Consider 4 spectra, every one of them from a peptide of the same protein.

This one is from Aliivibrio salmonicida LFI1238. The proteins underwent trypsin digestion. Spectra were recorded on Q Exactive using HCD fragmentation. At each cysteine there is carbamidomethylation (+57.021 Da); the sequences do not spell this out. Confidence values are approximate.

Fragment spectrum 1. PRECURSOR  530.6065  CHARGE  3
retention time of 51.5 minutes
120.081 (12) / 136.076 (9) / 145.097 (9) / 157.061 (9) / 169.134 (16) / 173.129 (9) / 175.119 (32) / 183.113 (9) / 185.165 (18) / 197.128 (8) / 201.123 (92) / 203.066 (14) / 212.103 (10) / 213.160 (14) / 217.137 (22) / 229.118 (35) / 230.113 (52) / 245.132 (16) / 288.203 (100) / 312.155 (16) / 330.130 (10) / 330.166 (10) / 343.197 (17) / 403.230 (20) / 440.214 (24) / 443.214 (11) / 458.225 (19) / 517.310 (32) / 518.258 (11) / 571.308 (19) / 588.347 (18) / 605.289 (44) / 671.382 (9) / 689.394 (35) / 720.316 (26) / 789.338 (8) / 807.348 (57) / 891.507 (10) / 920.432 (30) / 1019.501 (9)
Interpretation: DLTQIVLSDSDDLR
Confidence in the match: 99%
Peak annotations: 175.119: y1+; 185.165: int. IV-CO; 201.123: a2+; 203.066: int. SD; 212.103: int. TQ-H2O; 213.160: int. IV; 229.118: b2+; 230.113: int. TQ; 288.203: y2+; 312.155: b3-H2O+; 330.166: b3+; 343.197: int. LTQ; 403.230: y3+; 440.214: b4-H2O+; 458.225: b4+; 518.258: y4+; 571.308: b5+; 605.289: y5+; 720.316: y6+; 789.338: y7-H2O+; 807.348: y7+; 920.432: y8+; 1019.501: y9+

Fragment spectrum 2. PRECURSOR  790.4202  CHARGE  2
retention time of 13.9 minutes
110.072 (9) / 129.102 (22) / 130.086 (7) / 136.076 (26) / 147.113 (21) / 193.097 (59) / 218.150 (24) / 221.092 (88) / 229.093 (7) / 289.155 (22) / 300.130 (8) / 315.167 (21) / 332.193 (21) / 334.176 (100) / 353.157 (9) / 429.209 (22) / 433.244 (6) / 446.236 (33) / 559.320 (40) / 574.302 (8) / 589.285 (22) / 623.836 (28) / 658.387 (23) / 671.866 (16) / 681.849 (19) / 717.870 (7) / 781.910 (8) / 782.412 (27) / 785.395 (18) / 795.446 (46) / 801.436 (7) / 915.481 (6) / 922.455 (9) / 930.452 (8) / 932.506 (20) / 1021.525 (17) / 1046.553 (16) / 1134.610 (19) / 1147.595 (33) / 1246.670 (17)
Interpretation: GYIVTNHHVINNAK
Confidence in the match: 99%
Peak annotations: 110.072: immonium H; 129.102: y1-H2O+; 130.086: y1-NH3+; 136.076: immonium Y; 147.113: y1+; 193.097: a2+; 218.150: y2+; 221.092: b2+; 229.093: int. NN; 300.130: int. NNA; 315.167: y3-NH3+; 332.193: y3+; 334.176: b3+; 353.157: int. TNH; 429.209: y4-NH3+; 433.244: b4+; 446.236: y4+; 559.320: y5+; 574.302: y10++; 623.836: y11++; 658.387: y6+; 671.866: y12-NH3++; 681.849: b12++; 781.910: precursor-NH3++; 785.395: b7+; 795.446: y7+; 915.481: y8-NH3+; 922.455: b8+; 932.506: y8+; 1021.525: b9+; 1046.553: y9+; 1134.610: b10+; 1147.595: y10+; 1246.670: y11+

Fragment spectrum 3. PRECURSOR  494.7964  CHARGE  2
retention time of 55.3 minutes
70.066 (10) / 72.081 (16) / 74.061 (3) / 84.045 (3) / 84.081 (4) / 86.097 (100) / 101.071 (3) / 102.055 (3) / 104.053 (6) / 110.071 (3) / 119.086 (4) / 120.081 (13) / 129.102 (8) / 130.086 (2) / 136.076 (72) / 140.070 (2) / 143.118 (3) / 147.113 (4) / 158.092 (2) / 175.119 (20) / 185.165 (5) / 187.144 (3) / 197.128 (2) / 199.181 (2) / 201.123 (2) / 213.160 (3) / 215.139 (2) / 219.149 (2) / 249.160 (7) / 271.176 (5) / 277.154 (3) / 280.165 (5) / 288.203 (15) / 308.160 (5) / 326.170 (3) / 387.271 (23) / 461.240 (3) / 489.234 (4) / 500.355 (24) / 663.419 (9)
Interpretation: [-17.0265]-QTLYLVIR
Confidence in the match: 99%
Peak annotations: 72.081: immonium V; 74.061: immonium T; 84.045: a1+; 86.097: immonium L/I; 101.071: immonium Q; 136.076: immonium Y; 158.092: y1-NH3+; 175.119: y1+; 185.165: int. LV-CO; 187.144: int. TL-CO; 197.128: int. TL-H2O; 213.160: int. LV; 215.139: int. TL; 249.160: int. LY-CO; 271.176: y2-NH3+; 277.154: int. LY; 288.203: y2+; 308.160: b3-H2O+; 326.170: b3+; 387.271: y3+; 461.240: a4+; 489.234: b4+; 500.355: y4+; 663.419: y5+

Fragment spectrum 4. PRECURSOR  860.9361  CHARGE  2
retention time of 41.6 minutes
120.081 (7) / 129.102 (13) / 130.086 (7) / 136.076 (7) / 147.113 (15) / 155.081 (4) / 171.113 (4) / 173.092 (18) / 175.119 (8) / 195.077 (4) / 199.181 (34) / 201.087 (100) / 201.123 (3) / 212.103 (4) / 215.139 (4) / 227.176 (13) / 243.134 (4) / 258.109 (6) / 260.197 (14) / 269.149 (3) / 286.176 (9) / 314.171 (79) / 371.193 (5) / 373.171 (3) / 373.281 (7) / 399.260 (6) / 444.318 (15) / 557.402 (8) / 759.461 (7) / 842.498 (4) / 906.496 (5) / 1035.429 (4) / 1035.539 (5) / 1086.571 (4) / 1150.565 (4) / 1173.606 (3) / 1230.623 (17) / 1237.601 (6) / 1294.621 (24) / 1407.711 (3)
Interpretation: AELIGSDEM[+15.9949]SDIALLK
Confidence in the match: 99%
Peak annotations: 129.102: y1-H2O+; 130.086: y1-NH3+; 147.113: y1+; 171.113: int. IG; 173.092: a2+; 199.181: int. LI-CO; 201.087: b2+; 215.139: int. EL-CO; 227.176: int. LI; 243.134: int. EL; 260.197: y2+; 286.176: a3+; 314.171: b3+; 373.171: int. IGSD; 373.281: y3+; 444.318: y4+; 557.402: y5+; 759.461: y7+; 842.498: y8-CH4SO+; 906.496: y8+; 1035.539: y9+; 1086.571: y10-CH4SO+; 1150.565: y10+; 1173.606: y11-CH4SO+; 1230.623: y12-CH4SO+; 1237.601: y11+; 1294.621: y12+; 1407.711: y13+

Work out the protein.
peptidase Do (VSAL_I2667, B6ELY8).

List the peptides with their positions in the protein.
GYIVTNHHVINNAK (102-115), AELIGSDEMSDIALLK (129-144), DLTQIVLSDSDDLR (150-163), QTLYLVIR (448-455).

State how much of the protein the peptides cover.
Coverage: 52 of 455 residues, 11%.